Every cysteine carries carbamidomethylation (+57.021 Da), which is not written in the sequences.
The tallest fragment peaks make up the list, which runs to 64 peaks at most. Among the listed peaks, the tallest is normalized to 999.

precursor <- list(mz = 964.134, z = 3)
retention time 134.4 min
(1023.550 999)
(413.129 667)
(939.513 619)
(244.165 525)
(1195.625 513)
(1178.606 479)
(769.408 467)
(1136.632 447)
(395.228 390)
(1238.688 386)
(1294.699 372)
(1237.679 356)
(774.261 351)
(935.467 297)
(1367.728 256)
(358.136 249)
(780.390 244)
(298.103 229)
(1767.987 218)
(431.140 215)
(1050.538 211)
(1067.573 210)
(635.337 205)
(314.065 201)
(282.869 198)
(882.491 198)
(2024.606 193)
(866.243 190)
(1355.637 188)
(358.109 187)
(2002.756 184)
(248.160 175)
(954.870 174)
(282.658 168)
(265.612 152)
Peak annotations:
y2 +TK: 248.16
y3 +F: 395.23
y7: 769.41
y8 +L: 882.49
y9 +G: 939.51
y10 +Q: 1067.57
y11 +Q: 1195.63
y12 +V: 1294.70
y10-NH3: 1050.54
y11-NH3: 1178.61
NNE internal: 358.14
Putative peptide: FKTEEEAFAWNNEVQQGLSSSIFTK
Conf.: 90%
Matched intensity: 35%
Cleavages seen: 8 of 24
Neutral mass: 2889.380 Da

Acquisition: Material from Sparus aurata was analysed. Experimental condition: material: skin mucus; treatment: hypoxia. Protein cleavage by trypsin. Acquired on Q Exactive.